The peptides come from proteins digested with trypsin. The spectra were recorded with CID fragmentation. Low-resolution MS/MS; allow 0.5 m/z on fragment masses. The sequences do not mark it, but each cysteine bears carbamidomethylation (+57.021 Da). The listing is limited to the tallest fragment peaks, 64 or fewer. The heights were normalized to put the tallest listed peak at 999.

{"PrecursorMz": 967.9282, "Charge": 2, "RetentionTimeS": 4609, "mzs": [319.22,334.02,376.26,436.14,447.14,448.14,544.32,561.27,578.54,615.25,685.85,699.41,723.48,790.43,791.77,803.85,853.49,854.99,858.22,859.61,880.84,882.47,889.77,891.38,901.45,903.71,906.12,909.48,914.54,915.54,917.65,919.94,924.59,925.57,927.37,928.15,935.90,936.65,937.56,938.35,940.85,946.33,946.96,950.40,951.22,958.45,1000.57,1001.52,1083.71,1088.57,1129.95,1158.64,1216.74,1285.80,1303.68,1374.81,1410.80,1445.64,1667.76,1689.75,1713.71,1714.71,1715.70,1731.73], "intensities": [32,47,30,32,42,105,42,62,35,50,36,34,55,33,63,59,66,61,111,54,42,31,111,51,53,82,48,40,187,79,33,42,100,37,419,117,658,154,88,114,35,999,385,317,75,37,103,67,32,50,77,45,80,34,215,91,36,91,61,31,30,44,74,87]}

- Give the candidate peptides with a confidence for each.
  - [+43.0058]-LAM[+15.9949]DAASSEFYNKEDGK 85%

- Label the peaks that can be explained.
  319.22 y3+ | 448.14 y4+ | 561.27 b5+ | 723.48 y13++ | 853.49 y7+ | 889.77 y16++ | 917.65 b9-H2O+ | 1000.57 y8+ | 1001.52 y8+ isotope | 1216.74 y10+ | 1285.80 y11-H2O+ | 1303.68 y11+ | 1374.81 y12+ | 1445.64 y13+ | 1689.75 y15-H2O+ | 1713.71 b15-H2O+ | 1714.71 b15-NH3+ | 1731.73 b15+

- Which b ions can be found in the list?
  b5 and b15.

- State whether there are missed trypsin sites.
  1: after K13.

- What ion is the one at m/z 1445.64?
  m/z 1445.64 is assigned as y13+, that is, the last 13 residues (AASSEFYNKEDGK), charge 1+.